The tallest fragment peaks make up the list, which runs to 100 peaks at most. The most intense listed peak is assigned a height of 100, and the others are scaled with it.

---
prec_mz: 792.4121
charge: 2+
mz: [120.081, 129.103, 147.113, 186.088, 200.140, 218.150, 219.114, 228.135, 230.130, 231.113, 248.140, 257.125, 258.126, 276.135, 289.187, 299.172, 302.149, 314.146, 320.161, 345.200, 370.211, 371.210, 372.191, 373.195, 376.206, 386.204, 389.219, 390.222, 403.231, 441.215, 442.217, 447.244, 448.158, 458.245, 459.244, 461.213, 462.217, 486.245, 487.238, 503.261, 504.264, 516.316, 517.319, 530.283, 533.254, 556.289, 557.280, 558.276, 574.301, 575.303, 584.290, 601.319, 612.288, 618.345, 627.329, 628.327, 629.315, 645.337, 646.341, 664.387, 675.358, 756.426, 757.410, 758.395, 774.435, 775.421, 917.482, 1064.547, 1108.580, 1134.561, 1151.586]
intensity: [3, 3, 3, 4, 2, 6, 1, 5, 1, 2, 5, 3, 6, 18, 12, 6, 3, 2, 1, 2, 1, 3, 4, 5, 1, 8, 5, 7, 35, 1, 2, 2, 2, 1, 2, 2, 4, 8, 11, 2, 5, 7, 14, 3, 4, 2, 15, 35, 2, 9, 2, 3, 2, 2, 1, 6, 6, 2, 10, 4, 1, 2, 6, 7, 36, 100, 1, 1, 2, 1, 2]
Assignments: 917.482 y7 | 459.244 y7^2+ | 1064.547 y8 +F | 1151.586 y9 +S | 219.114 b2 +FA | 320.161 b3 +T | 1134.561 y9-NH3 | 302.149 b3-H2O | 120.081 Imm-F
Leading candidate: FATLSFDVQK(carb)TQR
Est. probability: 0.30
Next best: n/a
Observed mass: 1582.810 Da

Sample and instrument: Organism: Enterobacter cloacae. Conditions of this sample: strain: ATCC 23355; material: cell lysate; extract: streptavidin enrichment of click-labelled proteins. Enzymatic digestion was performed using trypsin. Instrument for these spectra: Q Exactive Plus. Fragment peaks have been charge-reduced to 1+ wherever their charge could be determined.